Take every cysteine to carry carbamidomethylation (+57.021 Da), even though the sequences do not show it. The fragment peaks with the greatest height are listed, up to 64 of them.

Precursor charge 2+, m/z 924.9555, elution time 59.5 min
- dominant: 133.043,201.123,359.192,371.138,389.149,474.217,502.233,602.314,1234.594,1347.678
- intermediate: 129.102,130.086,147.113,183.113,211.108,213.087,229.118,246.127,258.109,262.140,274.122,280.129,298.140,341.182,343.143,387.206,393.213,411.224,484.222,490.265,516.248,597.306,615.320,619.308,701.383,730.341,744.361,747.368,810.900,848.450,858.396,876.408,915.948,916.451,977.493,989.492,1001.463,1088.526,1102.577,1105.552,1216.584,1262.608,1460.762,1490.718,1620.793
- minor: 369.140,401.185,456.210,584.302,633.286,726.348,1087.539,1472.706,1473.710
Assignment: EVCLLEQEFVKDPDK (prob. 99%)
Mass error: -0.6 ppm; Backbone bonds with an ion: 13 of 14; Observed mass: 1847.896 Da; Order not shown by the fragments: E1-V2
Interpreted peaks: 359.19 (y(3)), 389.15 (b(3)), 371.14 (b(3)-H2O), 1234.59 (y(10)), 133.04 (Imm-C(cam)), 1347.68 (y(11)), 602.31 (y(5)), 201.12 (a(2)), 474.22 (y(4)), 502.23 (b(4)), 274.12 (int. CL), 1105.55 (y(9)), 246.13 (int. CL-CO), 484.22 (b(4)-H2O), 977.49 (y(8)), 848.45 (y(7)), 147.11 (y(1)), 810.90 (y(13) 2+), 1088.53 (y(9)-NH3), 1460.76 (y(12)), 1490.72 (b(12)), 129.10 (y(1)-H2O), 701.38 (y(6)), 262.14 (y(2)), 387.21 (int. CLL), 516.25 (int. CLLE), 229.12 (b(2)), 1216.58 (y(10)-H2O), 615.32 (b(5)), 597.31 (b(5)-H2O), 211.11 (b(2)-H2O), 916.45 (parent-H2O 2+ M+1), 130.09 (y(1)-NH3), 1620.79 (y(13)), 213.09 (int. DP), 1001.46 (b(8)), 490.27 (int. FVKD), 915.95 (parent-H2O 2+), 341.18 (y(3)-H2O), 744.36 (b(6)), 258.11 (int. EQ), 456.21 (y(4)-H2O), 584.30 (y(5)-H2O), 1087.54 (y(9)-H2O), 1473.71 (b(12)-H2O M+1), 1472.71 (b(12)-H2O), 726.35 (b(6)-H2O)

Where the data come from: Digestion enzyme: trypsin. Fragmentation was carried out by HCD, with Orbitrap Exploris 480 as the instrument.